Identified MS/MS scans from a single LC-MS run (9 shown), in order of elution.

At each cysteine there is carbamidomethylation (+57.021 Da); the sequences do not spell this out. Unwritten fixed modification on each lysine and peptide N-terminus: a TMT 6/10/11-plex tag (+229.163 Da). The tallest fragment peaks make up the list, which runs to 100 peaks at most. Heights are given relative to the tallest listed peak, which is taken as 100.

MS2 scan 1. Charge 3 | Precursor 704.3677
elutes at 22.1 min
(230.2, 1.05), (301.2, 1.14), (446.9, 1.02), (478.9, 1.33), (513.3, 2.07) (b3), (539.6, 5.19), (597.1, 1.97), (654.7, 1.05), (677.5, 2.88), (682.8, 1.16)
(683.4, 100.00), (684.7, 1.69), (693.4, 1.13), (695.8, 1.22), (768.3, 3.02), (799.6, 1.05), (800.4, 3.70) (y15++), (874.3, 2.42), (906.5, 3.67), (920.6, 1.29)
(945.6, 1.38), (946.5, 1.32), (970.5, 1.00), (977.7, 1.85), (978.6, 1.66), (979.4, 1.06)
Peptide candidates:
- APDGQTVAGEVM[+15.9949]GPQRPR (confidence 90%)
Formula: C85[13C]4H148N27[15N]O29S | Intensity explained: 4% | Organism: Homo sapiens | Order not shown by the fragments: A1-D3, G4-R18

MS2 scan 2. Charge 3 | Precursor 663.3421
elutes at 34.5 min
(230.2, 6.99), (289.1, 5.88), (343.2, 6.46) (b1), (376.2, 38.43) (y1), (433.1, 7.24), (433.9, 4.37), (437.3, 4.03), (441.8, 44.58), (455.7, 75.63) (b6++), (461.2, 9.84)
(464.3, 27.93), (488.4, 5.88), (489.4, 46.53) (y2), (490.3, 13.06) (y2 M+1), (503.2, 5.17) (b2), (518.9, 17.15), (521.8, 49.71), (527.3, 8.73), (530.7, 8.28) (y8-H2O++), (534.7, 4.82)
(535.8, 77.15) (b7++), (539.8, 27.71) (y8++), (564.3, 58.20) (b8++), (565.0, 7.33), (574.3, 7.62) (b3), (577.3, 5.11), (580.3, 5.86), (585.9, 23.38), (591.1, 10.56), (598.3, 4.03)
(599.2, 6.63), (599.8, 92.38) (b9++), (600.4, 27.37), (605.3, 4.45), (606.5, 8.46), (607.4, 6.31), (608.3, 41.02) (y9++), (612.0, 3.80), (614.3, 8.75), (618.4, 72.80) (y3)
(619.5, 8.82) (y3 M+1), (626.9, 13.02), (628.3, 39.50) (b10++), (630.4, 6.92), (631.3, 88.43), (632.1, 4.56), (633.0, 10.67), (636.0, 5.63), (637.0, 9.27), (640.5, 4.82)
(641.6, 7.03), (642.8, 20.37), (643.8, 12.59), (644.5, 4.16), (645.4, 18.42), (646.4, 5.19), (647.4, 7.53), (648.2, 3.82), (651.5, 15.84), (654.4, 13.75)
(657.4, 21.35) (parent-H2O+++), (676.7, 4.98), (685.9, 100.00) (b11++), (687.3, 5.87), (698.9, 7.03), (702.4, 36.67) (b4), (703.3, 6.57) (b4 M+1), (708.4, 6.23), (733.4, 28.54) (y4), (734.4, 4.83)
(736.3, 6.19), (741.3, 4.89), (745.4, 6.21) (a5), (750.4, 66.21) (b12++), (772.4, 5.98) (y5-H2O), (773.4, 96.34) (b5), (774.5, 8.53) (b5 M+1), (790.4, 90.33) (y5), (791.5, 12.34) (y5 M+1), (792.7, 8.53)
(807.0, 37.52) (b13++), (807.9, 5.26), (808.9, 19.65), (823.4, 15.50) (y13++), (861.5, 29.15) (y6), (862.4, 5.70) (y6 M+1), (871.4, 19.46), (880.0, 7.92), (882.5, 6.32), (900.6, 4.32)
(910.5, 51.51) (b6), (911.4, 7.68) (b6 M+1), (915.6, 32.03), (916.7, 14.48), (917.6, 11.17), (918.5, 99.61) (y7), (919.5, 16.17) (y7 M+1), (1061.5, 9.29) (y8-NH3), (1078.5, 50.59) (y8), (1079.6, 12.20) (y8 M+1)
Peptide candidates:
- ICAQAHCGAGDELK (confidence 99%)
Formula: C77[13C]8H140N22[15N]2O26S2 | Intensity explained: 66% | Organism: Homo sapiens | Order not shown by the fragments: none

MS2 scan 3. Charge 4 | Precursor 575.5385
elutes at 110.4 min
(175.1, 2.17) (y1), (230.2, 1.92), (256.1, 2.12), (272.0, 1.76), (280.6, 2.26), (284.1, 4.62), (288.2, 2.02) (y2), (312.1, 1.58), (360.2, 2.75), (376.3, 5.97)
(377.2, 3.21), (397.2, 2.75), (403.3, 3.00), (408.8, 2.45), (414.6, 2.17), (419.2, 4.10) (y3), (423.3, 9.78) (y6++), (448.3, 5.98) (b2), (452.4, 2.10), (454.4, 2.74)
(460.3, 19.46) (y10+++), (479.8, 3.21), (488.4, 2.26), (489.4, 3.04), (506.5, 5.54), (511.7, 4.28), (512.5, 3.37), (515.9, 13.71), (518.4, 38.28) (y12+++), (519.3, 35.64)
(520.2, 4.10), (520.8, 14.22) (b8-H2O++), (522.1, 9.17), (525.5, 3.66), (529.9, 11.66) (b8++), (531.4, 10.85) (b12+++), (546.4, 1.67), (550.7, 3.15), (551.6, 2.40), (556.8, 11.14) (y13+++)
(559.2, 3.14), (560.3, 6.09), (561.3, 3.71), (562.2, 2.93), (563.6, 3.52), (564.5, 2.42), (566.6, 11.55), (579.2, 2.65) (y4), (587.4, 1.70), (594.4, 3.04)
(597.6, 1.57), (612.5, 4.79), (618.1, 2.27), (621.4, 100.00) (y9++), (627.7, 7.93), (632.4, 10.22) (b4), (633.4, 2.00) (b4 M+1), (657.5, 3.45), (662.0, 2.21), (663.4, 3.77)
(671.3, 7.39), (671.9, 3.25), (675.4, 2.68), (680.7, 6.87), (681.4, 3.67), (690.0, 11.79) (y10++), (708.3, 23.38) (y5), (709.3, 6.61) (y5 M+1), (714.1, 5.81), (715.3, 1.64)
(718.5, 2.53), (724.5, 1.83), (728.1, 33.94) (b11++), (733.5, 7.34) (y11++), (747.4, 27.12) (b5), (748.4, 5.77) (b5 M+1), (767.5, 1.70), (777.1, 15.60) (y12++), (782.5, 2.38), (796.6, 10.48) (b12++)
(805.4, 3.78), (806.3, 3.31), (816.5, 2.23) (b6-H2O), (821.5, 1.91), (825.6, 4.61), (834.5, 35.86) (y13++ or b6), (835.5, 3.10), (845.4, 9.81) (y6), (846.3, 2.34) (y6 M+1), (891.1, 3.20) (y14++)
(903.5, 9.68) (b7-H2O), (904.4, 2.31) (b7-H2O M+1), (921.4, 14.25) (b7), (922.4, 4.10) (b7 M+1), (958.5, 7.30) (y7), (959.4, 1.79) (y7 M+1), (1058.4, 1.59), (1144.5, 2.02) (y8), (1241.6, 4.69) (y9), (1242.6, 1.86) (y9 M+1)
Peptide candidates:
- AFAIDSSHPWLHECMIR (confidence 99%)
Formula: C100[13C]4H156N27[15N]O27S2 | Intensity explained: 65% | Organism: Homo sapiens | Order not shown by the fragments: A1-F2

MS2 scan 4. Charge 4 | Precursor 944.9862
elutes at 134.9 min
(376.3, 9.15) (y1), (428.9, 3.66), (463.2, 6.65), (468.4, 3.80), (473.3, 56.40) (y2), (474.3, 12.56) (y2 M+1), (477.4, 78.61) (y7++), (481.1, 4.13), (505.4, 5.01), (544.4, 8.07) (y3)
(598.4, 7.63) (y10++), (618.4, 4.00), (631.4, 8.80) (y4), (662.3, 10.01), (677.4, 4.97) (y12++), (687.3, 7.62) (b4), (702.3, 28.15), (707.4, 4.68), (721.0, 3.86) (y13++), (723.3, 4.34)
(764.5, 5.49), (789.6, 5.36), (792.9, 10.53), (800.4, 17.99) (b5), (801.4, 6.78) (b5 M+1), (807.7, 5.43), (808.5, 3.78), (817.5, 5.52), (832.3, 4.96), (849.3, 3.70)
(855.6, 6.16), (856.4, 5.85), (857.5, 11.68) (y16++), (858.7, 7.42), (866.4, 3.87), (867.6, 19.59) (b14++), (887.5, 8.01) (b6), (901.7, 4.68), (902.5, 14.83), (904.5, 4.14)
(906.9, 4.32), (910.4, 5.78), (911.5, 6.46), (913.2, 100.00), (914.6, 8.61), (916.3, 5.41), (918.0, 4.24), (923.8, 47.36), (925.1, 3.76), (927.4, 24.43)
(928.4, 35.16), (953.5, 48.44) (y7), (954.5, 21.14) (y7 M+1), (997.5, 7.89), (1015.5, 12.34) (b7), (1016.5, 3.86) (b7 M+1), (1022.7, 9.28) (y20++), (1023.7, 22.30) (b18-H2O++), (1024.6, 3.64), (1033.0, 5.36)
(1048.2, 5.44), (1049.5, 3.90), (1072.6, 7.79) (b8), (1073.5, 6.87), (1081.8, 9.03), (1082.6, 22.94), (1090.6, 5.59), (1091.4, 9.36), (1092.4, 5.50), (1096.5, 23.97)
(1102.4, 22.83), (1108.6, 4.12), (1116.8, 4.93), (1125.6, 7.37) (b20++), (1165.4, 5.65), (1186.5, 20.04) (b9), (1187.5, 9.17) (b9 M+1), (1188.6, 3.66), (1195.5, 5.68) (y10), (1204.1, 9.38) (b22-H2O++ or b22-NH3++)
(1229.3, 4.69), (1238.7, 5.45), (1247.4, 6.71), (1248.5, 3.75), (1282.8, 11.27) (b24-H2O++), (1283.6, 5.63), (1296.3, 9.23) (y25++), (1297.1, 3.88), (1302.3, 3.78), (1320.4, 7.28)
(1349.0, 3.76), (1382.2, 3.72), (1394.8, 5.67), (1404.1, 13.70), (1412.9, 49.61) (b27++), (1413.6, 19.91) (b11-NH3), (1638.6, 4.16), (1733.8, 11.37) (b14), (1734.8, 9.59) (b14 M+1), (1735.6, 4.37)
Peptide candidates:
- SQEILSQGNPFM[+15.9949]GVSATAVSSSSAGGQPPQSAPK (confidence 99%)
Formula: C155[13C]8H264N42[15N]2O56S | Intensity explained: 46% | Organism: Homo sapiens | Order not shown by the fragments: S1-I4, P10-V14, S15-A18, V19-S20, S23-A24, G25-Q27, P28-Q30

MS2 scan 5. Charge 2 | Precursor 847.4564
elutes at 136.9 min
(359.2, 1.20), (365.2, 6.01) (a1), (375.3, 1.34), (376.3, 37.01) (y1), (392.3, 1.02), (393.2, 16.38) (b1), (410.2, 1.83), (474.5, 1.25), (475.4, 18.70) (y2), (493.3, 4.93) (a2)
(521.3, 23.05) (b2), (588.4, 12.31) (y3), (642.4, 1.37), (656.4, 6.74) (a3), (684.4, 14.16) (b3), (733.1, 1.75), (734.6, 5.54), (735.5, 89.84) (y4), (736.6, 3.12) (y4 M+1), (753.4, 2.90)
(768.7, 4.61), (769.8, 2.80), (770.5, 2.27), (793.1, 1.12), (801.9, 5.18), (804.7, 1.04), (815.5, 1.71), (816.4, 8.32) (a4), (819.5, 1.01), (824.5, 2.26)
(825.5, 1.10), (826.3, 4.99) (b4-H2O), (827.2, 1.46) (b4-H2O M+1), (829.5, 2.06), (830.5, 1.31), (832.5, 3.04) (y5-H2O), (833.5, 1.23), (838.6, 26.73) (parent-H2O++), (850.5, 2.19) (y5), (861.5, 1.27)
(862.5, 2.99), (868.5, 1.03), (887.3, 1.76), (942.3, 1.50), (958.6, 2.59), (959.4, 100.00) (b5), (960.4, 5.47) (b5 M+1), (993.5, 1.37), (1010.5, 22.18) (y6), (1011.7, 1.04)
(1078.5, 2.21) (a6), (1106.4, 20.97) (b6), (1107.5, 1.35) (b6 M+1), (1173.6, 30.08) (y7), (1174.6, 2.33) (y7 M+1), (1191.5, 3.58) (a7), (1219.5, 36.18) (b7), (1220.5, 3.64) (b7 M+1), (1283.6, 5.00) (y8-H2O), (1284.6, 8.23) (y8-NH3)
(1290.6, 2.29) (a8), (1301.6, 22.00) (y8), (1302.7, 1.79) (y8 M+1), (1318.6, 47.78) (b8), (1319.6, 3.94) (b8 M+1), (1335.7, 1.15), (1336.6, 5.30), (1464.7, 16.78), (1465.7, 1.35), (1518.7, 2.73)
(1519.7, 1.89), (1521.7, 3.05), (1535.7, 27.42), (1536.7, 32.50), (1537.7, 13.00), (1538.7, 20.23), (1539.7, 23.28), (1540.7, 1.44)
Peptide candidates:
- YQYCDFLVK (confidence 99%)
Formula: C74[13C]8H122N14[15N]2O20S | Intensity explained: 74% | Organism: Homo sapiens | Order not shown by the fragments: none

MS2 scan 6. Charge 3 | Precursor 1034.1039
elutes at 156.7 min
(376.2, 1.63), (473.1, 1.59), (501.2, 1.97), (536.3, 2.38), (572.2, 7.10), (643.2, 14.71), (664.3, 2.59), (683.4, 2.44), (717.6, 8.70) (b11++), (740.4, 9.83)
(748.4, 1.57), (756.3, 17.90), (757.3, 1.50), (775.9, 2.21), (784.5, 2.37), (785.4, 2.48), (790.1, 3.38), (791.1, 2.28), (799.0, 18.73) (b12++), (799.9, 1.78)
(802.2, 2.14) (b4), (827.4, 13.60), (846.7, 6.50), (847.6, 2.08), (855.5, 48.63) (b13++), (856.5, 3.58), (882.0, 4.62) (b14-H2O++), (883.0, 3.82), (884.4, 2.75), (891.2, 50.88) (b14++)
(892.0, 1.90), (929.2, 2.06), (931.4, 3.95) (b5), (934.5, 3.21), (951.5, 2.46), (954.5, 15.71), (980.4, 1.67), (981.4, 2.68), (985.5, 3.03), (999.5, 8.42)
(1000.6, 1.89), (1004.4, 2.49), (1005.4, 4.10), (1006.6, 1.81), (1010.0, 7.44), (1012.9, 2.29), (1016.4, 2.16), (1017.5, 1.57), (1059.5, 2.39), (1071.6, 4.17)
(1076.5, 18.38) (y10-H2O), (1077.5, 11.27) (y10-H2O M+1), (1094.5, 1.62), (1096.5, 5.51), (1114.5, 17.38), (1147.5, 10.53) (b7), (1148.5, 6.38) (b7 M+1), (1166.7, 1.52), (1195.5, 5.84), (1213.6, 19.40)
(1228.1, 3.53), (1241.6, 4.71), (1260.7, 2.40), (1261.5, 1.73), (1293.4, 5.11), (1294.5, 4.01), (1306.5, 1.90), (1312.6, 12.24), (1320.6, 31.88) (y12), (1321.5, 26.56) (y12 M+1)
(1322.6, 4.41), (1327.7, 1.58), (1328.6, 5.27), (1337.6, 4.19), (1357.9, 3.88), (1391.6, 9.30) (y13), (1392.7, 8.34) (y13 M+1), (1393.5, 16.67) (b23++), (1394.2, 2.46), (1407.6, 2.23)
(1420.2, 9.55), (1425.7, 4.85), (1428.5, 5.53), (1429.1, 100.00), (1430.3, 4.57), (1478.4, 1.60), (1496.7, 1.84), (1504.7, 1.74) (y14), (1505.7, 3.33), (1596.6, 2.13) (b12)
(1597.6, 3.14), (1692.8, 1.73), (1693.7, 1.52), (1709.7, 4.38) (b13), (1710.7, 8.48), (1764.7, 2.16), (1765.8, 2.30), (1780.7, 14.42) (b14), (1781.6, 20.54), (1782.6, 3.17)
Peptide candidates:
- DM[+15.9949]YM[+15.9949]ESEGGDGYLAPENGYLMEAAPE (confidence 90%)
Formula: C129[13C]4H195N28[15N]O50S3 | Intensity explained: 39% | Organism: Homo sapiens | Order not shown by the fragments: D1-M4, S6-E7, G8-G11, P15-A23, A24-E26

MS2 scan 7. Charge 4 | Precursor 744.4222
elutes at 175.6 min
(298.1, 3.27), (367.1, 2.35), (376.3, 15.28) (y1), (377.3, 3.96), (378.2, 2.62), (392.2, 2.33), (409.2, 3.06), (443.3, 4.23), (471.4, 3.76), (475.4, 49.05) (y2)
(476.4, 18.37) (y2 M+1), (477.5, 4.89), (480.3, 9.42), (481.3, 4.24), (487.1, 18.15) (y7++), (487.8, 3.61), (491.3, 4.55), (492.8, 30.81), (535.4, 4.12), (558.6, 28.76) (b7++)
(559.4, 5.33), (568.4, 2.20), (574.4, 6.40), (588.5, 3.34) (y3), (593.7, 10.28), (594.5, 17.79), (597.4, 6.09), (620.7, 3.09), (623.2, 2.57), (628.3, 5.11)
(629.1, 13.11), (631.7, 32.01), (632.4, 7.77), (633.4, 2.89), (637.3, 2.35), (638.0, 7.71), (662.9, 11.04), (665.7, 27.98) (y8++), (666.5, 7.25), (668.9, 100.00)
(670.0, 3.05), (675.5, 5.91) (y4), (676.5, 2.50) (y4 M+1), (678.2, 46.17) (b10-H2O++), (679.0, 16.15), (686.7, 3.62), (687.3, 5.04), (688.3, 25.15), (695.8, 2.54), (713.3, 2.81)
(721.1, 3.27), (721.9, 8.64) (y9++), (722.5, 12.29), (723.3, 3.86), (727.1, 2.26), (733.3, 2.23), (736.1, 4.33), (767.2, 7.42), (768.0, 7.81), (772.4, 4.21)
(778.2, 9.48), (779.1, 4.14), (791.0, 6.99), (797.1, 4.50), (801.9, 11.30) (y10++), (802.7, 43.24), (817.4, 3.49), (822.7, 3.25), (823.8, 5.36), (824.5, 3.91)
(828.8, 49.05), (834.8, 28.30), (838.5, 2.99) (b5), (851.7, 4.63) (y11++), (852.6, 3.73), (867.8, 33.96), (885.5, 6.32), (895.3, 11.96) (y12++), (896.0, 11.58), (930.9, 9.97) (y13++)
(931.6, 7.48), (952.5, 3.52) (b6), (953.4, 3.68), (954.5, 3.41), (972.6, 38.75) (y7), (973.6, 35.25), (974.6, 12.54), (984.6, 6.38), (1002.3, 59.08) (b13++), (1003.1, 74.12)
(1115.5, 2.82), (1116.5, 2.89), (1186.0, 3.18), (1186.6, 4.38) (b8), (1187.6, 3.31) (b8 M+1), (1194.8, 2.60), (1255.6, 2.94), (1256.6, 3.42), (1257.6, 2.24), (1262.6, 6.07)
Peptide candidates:
- FLYGQNYASVCLKPEASLVK (confidence 99%)
Formula: C129[13C]12H223N28[15N]3O36S | Intensity explained: 31% | Organism: Homo sapiens | Order not shown by the fragments: F1-Q5, P14-A16

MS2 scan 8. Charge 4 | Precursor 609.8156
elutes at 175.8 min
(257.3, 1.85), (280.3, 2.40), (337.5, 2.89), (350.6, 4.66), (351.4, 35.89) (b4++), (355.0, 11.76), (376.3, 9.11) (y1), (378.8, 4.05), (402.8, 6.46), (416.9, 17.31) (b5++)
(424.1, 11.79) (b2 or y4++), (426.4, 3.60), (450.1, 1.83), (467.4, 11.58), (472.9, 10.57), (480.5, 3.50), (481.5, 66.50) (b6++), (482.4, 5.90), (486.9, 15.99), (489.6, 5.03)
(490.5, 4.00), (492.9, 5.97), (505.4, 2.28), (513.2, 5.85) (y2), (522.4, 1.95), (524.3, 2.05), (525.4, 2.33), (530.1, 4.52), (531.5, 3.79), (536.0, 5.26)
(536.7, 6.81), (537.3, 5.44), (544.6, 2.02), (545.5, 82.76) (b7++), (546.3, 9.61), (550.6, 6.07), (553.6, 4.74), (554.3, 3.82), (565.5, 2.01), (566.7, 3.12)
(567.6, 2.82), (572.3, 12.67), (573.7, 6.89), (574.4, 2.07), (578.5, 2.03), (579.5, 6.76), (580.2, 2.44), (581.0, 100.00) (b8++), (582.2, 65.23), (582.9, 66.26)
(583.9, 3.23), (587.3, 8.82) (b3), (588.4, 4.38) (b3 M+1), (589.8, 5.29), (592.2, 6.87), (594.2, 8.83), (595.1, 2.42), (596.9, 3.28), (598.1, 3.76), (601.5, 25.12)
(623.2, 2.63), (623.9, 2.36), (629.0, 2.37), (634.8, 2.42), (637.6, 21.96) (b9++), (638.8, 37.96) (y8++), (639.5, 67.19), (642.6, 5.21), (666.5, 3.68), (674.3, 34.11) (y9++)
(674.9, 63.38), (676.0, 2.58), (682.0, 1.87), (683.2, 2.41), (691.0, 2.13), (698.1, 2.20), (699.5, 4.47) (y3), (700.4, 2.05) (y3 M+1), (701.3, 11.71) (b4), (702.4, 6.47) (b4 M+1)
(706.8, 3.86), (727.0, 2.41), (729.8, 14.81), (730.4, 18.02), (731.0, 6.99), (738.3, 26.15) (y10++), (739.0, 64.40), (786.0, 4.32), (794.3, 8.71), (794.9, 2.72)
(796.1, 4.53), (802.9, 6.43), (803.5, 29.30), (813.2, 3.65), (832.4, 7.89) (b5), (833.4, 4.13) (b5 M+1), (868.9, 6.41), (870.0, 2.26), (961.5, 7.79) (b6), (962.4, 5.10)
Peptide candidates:
- HGYNMEQALGM[+15.9949]LFWHK (confidence 99%)
Formula: C106[13C]8H168N26[15N]2O27S2 | Intensity explained: 41% | Organism: Homo sapiens | Order not shown by the fragments: H1-Y3, G10-F13

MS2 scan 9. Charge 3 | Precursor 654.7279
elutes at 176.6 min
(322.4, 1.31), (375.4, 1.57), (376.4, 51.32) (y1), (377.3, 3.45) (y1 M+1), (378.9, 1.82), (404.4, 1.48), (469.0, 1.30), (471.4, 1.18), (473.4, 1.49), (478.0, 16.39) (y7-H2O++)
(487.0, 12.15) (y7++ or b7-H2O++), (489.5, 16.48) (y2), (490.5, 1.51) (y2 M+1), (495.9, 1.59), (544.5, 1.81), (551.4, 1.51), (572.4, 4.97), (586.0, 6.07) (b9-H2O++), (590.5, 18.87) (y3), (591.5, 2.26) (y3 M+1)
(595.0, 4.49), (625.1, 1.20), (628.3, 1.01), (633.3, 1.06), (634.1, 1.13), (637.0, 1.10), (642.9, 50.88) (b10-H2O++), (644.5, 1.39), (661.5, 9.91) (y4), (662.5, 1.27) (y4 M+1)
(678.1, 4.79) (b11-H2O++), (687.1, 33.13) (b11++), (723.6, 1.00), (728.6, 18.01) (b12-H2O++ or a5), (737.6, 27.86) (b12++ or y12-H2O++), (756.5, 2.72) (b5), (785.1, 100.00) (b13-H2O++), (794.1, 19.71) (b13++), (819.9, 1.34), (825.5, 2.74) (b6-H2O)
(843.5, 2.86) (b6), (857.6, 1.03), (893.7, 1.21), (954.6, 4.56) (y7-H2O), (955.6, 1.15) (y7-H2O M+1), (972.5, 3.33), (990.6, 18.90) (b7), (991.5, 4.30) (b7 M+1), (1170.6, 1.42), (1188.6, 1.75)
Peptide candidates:
- LQTPSSFPTLATLK (confidence 99%)
Formula: C85[13C]8H154N18[15N]2O25 | Intensity explained: 91% | Organism: Homo sapiens | Order not shown by the fragments: L1-S5, P8-L10

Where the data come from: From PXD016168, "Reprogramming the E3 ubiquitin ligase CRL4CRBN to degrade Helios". organism=Homo sapiens. The protease here was trypsin. Recorded with CID fragmentation (instrument: Orbitrap Fusion Lumos). The fragment scans are low resolution (about ±0.5 m/z).